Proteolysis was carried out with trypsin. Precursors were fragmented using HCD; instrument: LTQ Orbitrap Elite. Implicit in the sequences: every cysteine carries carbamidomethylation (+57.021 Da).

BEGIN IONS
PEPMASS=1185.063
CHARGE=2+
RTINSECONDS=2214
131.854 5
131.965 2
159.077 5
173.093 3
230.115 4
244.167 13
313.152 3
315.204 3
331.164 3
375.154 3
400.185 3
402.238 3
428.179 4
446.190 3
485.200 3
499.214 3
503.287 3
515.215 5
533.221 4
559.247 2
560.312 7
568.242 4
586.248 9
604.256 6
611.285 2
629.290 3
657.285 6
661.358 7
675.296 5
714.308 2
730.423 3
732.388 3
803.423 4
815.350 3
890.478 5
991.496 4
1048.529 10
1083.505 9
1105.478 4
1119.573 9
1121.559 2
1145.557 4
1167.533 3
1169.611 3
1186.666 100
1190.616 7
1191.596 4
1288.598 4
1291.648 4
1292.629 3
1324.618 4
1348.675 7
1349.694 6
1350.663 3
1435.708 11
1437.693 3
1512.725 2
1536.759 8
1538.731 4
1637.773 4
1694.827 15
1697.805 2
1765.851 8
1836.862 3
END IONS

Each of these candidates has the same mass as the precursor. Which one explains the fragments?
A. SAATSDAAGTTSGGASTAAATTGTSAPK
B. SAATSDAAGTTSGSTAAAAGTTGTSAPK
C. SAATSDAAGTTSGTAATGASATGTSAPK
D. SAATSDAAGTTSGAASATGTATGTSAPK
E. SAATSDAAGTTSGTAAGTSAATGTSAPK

Result: E, SAATSDAAGTTSGTAAGTSAATGTSAPK. Matched b and y ions per candidate: 20 for A, 20 for B, 24 for C, 22 for D and 26 for E.

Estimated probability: 0.99
Explained peaks:
- y20, 1694.827
- y2, 244.167
- y17, 1435.708
- y12, 1048.529
- b7-H2O, 586.248
- y13, 1119.573
- y18, 1536.759
- y21, 1765.851
- y7, 661.358
- y14, 1190.616
- y6, 560.312
- y16, 1348.675
- b7, 604.256
- b8-H2O, 657.285
- b2, 159.077
- b6-H2O, 515.215
- b8, 675.296
- b3, 230.115
- y15, 1291.648
- y19, 1637.773
- b6, 533.221
- y9, 803.423
- y11, 991.496
- b4-H2O, 313.152
- y4, 402.238
- y8, 732.388
- b10-H2O, 815.350
- y22, 1836.862
- y3, 315.204
- b4, 331.164
- internal AT, 173.093
- b5-H2O, 400.185
- y5, 503.287
- internal ATSD, 375.154
- b9-H2O, 714.308